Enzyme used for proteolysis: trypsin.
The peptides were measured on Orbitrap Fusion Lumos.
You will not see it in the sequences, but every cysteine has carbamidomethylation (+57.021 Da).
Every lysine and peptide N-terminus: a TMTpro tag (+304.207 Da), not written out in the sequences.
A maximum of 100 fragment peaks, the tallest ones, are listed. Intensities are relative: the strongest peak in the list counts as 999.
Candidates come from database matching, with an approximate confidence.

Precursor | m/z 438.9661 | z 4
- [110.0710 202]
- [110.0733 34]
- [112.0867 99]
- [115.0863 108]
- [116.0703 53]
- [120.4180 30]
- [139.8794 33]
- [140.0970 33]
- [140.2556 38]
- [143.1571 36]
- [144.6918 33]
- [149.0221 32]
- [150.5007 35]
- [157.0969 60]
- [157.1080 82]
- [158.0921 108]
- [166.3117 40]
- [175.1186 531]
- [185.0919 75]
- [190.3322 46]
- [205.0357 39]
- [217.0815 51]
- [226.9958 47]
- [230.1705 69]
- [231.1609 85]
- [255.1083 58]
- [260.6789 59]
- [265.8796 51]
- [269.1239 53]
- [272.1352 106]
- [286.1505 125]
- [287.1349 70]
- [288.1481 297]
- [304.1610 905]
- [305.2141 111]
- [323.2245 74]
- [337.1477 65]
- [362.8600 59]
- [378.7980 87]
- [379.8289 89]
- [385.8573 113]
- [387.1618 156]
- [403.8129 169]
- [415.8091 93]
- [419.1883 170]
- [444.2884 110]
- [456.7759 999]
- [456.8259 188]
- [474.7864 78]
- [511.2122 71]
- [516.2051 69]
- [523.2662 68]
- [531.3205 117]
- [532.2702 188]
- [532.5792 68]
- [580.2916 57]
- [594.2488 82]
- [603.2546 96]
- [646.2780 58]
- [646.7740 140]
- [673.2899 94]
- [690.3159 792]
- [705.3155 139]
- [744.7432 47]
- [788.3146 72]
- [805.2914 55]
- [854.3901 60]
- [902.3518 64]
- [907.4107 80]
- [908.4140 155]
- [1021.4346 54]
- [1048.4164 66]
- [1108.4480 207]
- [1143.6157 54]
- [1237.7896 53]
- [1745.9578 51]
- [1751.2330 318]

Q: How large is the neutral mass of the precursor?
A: 1751.835 Da, where the mass equals 4 times (m/z − 1.00728).

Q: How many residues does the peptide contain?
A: Residues: 12.

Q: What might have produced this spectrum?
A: RSPSSEDDRDER (0.99)

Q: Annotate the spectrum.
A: imm R-NH3 at 112.09; internal-SP-CO at 157.10; y1-H2O at 157.11; y1-NH3 at 158.09; y1 at 175.12; internal-SP at 185.09; internal-SE at 217.08; b1²⁺ at 231.16; internal-DR at 272.14; y2-H2O at 286.15; y2-NH3 at 287.13; y4²⁺ at 288.15; y2 at 304.16; intact tag at 305.21; y5-NH3²⁺ at 337.15; internal-DDR at 387.16; y3 at 419.19; y8²⁺ at 511.21; internal-EDDR at 516.21; b7-H2O²⁺ at 523.27; b2-NH3 at 531.32; b7²⁺ at 532.27; y10-H2O²⁺ at 594.25; y10²⁺ at 603.25; y11²⁺ at 646.77; y5-NH3 at 673.29; y5 at 690.32; y6-NH3 at 788.31; y9 at 1108.45

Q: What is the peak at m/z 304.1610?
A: m/z 304.1610 corresponds to y2, i.e. the last 2 residues (ER), charge 1+.

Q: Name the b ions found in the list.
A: b1 and b7.

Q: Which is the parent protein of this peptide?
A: Katanin p80 WD40 repeat-containing subunit B1 (Katnb1, Q8BG40), residues 359 to 370.